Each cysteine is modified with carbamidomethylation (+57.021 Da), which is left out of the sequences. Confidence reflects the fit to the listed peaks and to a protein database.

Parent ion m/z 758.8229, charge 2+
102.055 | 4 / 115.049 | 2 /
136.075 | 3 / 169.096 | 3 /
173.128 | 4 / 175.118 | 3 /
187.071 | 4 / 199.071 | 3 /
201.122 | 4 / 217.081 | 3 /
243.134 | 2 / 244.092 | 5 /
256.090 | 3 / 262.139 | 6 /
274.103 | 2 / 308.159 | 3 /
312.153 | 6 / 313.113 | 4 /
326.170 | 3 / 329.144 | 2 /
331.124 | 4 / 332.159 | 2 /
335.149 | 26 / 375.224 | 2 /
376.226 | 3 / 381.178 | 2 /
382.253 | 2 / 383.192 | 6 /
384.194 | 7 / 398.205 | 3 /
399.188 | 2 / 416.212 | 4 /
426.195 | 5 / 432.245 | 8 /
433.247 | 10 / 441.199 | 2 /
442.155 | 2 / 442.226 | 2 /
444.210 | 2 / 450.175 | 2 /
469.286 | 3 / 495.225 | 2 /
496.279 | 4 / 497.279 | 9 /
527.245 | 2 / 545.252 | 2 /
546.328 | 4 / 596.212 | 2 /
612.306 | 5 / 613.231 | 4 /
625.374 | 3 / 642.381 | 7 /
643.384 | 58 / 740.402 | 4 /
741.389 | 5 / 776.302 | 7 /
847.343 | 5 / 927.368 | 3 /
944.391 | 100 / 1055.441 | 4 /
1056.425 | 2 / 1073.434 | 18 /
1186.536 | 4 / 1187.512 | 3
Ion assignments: E immonium = 102.055; b2 = 115.049; Y immonium = 136.075; internal PA = 169.096; internal SL-CO = 173.128; y1 = 175.118; internal GE = 187.071; internal ES-H2O = 199.071; internal SL = 201.122; internal ES = 217.081; internal LE = 243.134; b3 = 244.092; internal GES-H2O = 256.090; internal GES = 274.103; b4-H2O = 313.113; b4 = 331.124; internal PAY = 332.159; y2 = 335.149; a5 = 416.212; b5-H2O = 426.195; b5 = 444.210; y3 = 450.175; internal PAYY = 495.225; y4-NH3 = 596.212; y4 = 613.231; y5 = 776.302; y6 = 847.343; y7-NH3 = 927.368; y7 = 944.391; y8 = 1073.434
Hits: {"GGESLEPAYYDCR": "99%"}
Calculated mass: 1515.6300 Da; Bond coverage: 11 of 12; Residues whose order the peaks leave open: none

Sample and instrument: The protease used was trypsin. MS instrument: Orbitrap Fusion Lumos.